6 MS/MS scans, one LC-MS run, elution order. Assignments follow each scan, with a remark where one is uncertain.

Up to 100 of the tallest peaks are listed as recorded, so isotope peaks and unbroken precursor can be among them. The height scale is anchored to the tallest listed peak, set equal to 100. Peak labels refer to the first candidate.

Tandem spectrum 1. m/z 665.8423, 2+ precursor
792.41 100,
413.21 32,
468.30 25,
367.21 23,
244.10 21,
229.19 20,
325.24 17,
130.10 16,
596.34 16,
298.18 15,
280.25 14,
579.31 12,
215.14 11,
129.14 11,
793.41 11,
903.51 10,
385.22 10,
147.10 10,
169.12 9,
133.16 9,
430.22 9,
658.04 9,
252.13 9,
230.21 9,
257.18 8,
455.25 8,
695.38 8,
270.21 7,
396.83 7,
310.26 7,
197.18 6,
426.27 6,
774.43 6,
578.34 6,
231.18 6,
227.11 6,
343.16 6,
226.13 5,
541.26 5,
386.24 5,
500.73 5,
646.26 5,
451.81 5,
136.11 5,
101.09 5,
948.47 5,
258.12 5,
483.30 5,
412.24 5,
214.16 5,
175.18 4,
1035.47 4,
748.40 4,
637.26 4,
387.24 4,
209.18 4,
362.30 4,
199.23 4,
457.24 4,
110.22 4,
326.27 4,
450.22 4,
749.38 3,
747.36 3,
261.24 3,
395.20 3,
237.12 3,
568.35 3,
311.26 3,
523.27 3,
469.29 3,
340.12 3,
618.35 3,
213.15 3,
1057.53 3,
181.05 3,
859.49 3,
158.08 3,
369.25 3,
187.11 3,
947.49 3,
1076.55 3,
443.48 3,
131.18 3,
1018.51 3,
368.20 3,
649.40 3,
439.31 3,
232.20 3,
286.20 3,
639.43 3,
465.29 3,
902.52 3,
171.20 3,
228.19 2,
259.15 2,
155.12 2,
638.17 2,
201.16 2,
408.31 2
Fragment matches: -
First choice: no peptide assigned

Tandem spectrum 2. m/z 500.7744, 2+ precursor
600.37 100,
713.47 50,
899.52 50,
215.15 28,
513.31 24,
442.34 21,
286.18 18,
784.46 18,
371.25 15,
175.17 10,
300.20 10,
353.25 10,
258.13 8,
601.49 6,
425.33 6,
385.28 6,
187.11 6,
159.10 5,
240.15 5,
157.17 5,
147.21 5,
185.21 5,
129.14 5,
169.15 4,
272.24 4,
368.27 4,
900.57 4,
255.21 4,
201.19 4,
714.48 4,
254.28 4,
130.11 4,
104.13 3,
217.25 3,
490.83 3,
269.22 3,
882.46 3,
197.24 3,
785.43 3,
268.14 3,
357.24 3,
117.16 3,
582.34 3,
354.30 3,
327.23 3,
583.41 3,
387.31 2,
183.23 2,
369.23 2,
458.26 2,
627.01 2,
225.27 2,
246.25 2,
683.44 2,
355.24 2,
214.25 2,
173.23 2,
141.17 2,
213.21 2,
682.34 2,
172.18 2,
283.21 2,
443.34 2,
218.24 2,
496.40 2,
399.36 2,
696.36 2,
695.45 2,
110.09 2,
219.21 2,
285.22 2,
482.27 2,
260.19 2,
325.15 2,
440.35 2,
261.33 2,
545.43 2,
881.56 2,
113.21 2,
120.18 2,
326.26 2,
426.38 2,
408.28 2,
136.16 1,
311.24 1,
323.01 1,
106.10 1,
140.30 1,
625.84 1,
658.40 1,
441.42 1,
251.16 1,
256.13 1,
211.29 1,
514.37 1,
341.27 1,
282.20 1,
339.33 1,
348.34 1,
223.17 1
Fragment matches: -
First choice: unknown

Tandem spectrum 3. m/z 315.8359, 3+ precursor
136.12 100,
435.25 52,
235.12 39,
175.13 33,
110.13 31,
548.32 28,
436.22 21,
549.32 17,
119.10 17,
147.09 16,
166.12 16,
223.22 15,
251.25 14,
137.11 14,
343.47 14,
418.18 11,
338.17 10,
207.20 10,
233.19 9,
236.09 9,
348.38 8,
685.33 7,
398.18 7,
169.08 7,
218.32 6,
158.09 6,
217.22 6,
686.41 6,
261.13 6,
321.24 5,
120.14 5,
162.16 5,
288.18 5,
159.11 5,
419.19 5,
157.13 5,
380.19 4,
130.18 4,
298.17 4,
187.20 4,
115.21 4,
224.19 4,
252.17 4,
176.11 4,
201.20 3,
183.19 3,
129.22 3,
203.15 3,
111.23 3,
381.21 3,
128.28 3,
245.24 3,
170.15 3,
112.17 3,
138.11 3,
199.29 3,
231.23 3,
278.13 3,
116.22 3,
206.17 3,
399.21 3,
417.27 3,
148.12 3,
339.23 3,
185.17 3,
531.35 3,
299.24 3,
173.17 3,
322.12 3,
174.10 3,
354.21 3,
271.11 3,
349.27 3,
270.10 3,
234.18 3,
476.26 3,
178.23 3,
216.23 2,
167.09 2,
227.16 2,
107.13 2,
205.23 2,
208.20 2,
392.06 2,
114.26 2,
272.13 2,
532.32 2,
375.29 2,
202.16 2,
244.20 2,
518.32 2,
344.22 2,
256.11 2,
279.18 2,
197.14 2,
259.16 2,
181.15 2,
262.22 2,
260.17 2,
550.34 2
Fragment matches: 175.13: y1; 338.17: y2; 435.25: y3; 548.32: y4; 685.33: y5; 343.47: y5++; 261.13: b2; 398.18: b3; 418.18: y3-NH3; 233.19: a2; 110.13: immonium H; 136.12: immonium Y
First choice: YPHLPYR (high)
Bonds covered: 5 of 6
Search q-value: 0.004

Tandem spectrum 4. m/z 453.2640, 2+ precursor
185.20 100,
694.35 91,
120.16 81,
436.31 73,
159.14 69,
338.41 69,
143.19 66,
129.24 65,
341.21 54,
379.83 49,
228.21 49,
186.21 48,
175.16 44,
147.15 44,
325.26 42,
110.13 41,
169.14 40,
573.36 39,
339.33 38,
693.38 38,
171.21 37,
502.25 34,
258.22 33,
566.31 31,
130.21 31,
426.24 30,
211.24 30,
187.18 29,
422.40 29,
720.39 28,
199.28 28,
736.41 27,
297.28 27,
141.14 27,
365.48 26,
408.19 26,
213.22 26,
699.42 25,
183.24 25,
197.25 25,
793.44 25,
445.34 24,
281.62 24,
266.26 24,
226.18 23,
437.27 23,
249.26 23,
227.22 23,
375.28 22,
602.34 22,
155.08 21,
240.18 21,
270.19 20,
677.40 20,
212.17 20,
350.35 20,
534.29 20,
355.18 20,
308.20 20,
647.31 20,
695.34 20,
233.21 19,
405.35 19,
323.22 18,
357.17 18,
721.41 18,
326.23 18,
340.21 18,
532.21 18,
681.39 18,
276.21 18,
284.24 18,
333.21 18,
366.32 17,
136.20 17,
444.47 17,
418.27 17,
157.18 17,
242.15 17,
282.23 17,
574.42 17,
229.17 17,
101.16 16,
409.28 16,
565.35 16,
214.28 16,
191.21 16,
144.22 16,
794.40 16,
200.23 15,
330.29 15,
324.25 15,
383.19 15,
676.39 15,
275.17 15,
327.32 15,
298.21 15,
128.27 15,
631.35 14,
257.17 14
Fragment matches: -
First choice: no confident match

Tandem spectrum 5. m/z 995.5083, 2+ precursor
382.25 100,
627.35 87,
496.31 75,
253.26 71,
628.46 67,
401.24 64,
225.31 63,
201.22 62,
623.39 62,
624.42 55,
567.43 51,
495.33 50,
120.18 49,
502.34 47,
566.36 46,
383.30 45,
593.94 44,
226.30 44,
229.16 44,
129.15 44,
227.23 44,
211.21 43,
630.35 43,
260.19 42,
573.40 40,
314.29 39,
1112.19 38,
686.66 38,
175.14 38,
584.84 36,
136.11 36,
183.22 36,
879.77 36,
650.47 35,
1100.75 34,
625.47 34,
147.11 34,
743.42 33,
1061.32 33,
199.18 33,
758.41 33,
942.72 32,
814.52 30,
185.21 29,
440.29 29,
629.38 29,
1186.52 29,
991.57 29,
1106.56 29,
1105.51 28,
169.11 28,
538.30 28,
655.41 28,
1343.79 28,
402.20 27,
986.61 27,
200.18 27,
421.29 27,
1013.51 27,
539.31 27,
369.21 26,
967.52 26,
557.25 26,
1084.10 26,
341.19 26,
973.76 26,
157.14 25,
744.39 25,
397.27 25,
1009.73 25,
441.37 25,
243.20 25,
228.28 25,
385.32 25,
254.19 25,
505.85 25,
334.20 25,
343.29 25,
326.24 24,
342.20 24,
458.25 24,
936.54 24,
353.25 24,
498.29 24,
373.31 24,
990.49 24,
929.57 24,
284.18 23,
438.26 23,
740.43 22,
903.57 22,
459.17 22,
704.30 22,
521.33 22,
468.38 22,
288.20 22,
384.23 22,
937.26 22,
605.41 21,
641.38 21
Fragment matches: -
First choice: none found

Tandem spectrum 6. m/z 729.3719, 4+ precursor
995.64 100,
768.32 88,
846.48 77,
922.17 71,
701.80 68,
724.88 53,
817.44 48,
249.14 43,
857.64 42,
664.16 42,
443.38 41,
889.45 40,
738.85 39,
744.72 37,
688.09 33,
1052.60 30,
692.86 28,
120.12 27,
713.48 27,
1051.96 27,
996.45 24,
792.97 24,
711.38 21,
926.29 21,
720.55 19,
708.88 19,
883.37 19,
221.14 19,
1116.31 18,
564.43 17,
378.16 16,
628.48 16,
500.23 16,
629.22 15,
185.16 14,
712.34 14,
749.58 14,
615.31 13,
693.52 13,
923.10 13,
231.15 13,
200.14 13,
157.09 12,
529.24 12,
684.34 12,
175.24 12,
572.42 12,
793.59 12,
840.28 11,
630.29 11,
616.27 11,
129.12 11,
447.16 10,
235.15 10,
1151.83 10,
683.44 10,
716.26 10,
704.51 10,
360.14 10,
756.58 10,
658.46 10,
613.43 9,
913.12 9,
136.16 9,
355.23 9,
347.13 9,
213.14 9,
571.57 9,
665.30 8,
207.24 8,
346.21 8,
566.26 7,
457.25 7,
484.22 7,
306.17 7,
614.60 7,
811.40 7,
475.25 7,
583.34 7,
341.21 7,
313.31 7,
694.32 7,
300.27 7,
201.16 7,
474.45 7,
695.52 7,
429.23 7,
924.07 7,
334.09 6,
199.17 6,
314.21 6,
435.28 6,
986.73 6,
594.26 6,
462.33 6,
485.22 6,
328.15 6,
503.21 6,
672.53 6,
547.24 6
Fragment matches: -
First choice: not identified

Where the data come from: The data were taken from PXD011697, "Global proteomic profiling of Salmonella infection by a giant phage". Sample source (organism): Salmonella phage SPN3US. Recorded for this sample: material: cells; medium: M9CA medium with glucose. Digestion protease: trypsin. Spectra from Orbitrap Fusion Lumos. Fragment m/z values are accurate only to about 0.5.